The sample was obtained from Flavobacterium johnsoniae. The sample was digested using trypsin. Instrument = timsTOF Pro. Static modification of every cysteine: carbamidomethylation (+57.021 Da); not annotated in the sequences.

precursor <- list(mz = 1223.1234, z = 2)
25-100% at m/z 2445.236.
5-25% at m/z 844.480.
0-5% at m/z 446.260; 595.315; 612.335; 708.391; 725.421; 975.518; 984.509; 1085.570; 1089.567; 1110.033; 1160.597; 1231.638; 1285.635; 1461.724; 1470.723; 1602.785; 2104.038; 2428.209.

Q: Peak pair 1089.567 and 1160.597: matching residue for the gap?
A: The peaks are 71.030 apart, matching alanine (A) with residue mass 71.037.

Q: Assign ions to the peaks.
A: 446.260 y4+ | 595.315 b6-NH3+ | 612.335 b6+ | 708.391 b7-NH3+ | 725.421 b7+ | 844.480 y8+ | 975.518 y9+ | 984.509 b9+ | 1085.570 b10+ | 1089.567 y10+ | 1110.033 y21++ | 1160.597 y11+ | 1231.638 y12+ | 1285.635 b12+ | 1461.724 y14+ | 1470.723 b14+ | 2104.038 y20+ | 2445.236 precursor+

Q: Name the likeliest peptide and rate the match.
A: {"LIDNGVLCVTEAANMPSTLDAIK": "near certain, 99%"}